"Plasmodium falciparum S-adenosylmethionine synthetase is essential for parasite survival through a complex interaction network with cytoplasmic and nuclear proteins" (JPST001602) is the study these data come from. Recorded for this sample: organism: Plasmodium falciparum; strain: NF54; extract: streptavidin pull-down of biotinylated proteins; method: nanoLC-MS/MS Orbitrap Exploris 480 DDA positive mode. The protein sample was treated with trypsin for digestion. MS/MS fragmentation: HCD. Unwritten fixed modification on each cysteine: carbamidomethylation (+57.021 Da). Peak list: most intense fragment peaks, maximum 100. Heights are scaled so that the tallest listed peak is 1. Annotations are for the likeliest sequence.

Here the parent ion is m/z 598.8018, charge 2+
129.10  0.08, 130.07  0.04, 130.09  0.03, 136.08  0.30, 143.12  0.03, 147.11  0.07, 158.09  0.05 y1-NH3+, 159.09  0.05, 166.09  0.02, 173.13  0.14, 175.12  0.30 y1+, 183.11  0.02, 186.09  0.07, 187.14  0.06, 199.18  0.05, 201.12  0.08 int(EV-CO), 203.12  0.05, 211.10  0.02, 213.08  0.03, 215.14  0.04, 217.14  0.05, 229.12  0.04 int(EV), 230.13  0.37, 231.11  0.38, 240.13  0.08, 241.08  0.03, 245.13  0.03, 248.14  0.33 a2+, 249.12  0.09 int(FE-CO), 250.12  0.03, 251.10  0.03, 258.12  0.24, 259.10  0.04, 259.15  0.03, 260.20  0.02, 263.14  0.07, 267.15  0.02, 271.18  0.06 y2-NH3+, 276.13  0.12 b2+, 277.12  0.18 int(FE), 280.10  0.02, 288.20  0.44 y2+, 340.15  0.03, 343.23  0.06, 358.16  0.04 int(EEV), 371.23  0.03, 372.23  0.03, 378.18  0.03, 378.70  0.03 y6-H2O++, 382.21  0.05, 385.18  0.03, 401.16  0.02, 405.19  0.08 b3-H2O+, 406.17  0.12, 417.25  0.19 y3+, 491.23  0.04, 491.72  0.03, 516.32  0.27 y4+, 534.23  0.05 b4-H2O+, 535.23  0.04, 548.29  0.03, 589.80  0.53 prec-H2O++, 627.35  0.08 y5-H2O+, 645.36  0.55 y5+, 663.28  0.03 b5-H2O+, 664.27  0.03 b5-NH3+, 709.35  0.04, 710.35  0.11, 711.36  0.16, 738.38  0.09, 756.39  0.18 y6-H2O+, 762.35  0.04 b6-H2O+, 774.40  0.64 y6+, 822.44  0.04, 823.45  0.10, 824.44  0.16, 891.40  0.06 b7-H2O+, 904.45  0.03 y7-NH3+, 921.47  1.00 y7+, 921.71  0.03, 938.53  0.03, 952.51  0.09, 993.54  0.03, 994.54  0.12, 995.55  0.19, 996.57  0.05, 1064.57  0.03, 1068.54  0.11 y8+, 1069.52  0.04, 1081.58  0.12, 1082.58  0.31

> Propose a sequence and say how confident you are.
QFFEEVEIR (almost certain, 99%)